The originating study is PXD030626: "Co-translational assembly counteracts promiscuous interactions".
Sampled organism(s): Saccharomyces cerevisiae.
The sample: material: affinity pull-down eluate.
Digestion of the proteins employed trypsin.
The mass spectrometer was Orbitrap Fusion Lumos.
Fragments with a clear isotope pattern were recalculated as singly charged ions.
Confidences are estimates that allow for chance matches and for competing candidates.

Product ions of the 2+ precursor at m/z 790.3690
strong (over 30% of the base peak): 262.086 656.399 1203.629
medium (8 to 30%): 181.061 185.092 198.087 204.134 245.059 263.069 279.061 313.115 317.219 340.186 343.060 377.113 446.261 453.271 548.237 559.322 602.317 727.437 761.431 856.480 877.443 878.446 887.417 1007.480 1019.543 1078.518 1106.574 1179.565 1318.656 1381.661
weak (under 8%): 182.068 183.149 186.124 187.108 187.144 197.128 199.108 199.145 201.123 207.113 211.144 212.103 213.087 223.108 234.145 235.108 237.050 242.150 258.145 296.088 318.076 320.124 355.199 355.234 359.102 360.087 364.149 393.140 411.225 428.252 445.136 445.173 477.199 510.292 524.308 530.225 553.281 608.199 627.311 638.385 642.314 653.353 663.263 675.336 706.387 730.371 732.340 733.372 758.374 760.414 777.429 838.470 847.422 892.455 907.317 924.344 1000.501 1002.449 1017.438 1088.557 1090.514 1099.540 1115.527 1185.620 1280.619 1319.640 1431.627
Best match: NM[+15.9949]DPSYEAPLELGK
Reliability: 99%
Modifications: oxidation on M2; Molecular formula: C68H106N16O25S; Monoisotopic mass: 1578.7236 Da; Precursor mass error: -0.1 ppm; Intensity explained: 63%; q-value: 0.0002; Protein: Acetyl-CoA carboxylase, mitochondrial (HFA1, P32874); Location: 1337-1350; Precursor neutral mass: 1578.723 Da; Residues the ladder does not order: N1-M2, P9-L10, G13-K14
Fragment matches: y2 204.134 | y3 317.219 | y4 446.261 | y6 656.399 | y7 727.437 | y8 856.480 | y9 1019.543 | y10 1106.574 | y11 1203.629 | y11^2 602.317 | y12 1318.656 | b2 262.086 | b3 377.113 | b8 924.344 | y2-H2O 186.124 | y2-NH3 187.108 | y4-H2O 428.252 | y6-H2O 638.385 | y8-H2O 838.470 | y10-H2O 1088.557 | y11-H2O 1185.620 | b2-CH4SO 198.087 | b2-NH3 245.059 | b3-CH4SO 313.115 | b3-H2O 359.102 | b3-NH3 360.087 | b8-NH3 907.317 | precursor-CH4SO^2 758.374 | int. PL-CO 183.149 | int. PS 185.092 | int. PL 211.144 | int. DP 213.087 | int. M[+15.9949]D 263.069 | int. PLE 340.186 | int. YEA 364.149 | int. EAPL 411.225 | int. PLEL 453.271 | int. PSYE 477.199 | int. PLELG 510.292 | int. PSYEA 548.237